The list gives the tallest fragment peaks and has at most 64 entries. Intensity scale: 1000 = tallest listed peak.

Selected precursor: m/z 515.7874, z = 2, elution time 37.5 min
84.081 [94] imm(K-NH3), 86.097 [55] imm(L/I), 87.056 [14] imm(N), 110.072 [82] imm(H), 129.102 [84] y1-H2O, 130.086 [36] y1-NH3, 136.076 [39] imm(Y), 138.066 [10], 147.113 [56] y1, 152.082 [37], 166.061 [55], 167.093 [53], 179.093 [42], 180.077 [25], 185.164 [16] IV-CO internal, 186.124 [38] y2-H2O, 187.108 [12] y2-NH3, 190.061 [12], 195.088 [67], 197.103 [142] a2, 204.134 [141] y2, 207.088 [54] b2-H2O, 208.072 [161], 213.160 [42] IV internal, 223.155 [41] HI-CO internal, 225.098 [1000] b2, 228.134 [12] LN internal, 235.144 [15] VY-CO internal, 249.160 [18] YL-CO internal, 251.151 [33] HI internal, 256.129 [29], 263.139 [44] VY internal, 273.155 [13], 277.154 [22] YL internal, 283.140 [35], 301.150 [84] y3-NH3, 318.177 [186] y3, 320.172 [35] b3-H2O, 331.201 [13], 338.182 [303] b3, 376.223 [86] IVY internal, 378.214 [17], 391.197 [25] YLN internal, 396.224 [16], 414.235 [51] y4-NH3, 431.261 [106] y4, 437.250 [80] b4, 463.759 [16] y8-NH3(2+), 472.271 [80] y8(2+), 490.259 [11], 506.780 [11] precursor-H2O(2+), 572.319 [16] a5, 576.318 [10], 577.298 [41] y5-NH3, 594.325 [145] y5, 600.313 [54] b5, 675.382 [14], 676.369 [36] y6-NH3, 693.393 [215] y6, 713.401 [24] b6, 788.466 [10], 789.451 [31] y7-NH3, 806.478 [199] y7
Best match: SHIVYLNGK, 0.99
PTMs: none | Calculated monoisotopic mass: 1029.5607 Da | Precursor mass error: -0.5 ppm | Share of listed intensity explained: 86% | Protein: Putative lipoprotein (PBR_1847, D8DUU4) | Organism: Segatella baroniae | Observed mass: 1029.560 Da

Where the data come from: Sample: Segatella baroniae B14. Experimental condition: strain: B14; material: cells; medium: M2-B. Protease for the digest: trypsin. The peptide ions were fragmented by HCD; the mass spectrometer was Q Exactive HF.